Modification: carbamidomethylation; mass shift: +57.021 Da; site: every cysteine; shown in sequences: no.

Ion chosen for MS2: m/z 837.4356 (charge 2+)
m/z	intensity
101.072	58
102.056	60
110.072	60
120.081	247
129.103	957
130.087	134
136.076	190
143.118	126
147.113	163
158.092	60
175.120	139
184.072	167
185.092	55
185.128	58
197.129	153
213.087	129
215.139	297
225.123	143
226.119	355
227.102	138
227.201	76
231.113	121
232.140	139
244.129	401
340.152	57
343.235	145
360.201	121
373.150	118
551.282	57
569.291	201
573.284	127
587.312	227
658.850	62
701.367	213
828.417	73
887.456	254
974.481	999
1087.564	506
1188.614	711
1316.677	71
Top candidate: ELDKTISWNNLQGR
Confidence: 0.99
PTMs: none; Calculated monoisotopic mass: 1672.8533 Da; Mass error: +2.0 ppm; Bonds covered: 9 of 13; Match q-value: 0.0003
Fragment matches: 101.07 immonium Q | 102.06 a1 | 158.09 y1-NH3 | 175.12 y1 | 215.14 a2 | 225.12 b2-H2O | 232.14 y2 | 244.13 int. DK | 340.15 b3-H2O | 343.24 int. KTI | 360.20 y3 | 569.29 b5-H2O | 587.31 b5 | 658.85 y11^2+ | 701.37 y6 | 828.42 precursor-H2O^2+ | 887.46 y7 | 974.48 y8 | 1087.56 y9 | 1188.61 y10

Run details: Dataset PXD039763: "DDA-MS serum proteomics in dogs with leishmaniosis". Derived from Canis lupus familiaris. Experimental condition: material: serum; extract: SCX elution 100 mM NH4HCO3. Digestion protease: trypsin. MS/MS acquired on Q Exactive.